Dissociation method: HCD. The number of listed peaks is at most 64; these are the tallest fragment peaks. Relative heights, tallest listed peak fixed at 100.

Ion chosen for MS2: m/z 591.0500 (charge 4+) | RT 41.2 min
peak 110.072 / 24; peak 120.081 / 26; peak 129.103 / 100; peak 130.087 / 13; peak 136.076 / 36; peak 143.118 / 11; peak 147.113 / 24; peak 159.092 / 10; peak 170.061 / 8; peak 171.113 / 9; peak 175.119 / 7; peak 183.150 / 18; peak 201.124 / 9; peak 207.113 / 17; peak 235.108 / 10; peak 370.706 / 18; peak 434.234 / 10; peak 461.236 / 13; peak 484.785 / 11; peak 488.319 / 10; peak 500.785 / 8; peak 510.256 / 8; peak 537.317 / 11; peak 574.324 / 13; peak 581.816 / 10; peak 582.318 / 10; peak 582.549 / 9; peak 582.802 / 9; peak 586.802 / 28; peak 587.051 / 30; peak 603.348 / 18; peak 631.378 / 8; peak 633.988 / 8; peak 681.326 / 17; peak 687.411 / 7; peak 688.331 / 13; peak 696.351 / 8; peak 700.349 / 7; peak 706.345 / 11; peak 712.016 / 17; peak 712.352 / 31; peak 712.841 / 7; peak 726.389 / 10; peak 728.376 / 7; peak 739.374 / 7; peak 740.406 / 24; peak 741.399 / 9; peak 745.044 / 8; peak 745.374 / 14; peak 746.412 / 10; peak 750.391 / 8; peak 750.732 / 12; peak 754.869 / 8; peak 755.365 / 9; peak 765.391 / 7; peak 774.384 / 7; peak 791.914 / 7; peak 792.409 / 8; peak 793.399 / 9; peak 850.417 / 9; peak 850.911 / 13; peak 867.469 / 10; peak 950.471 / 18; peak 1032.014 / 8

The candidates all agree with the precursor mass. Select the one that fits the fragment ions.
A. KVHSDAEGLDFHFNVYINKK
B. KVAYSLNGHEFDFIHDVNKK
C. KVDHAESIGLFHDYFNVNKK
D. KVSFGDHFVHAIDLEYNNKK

KVAYSLNGHEFDFIHDVNKK (B). Match counts for b and y ions: 5 for A, 18 for B, 6 for C and 6 for D.

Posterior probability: 0.90
Matched peaks:
* 147.113 = y(1)
* 488.319 = y(4)
* 603.348 = y(5)
* 740.406 = y(6)
* 370.706 = y(6)(2+)
* 500.785 = y(8)(2+)
* 696.351 = y(11)(2+)
* 510.256 = y(12)(3+)
* 793.399 = y(13)(2+)
* 850.417 = y(14)(2+)
* 950.471 = y(16)(2+)
* 633.988 = y(16)(3+)
* 1032.014 = y(17)(2+)
* 688.331 = y(17)(3+)
* 712.016 = y(18)(3+)
* 745.044 = y(19)(3+)
* 681.326 = b(12)(2+)
* 754.869 = b(13)(2+)
* 129.103 = y(1)-18
* 130.087 = y(1)-17
* 586.802 = p-17(4+)
* 143.118 = int. VA-28
* 171.113 = int. VA
* 201.124 = int. SL
* 207.113 = int. AY-28
* 235.108 = int. AY
* 110.072 = Imm-H
* 120.081 = Imm-F
* 136.076 = Imm-Y
* 587.051 = p-17(4+) M+1
* 712.352 = y(18)(3+) M+1
* 745.374 = y(19)(3+) M+1
* 755.365 = b(13)(2+) M+1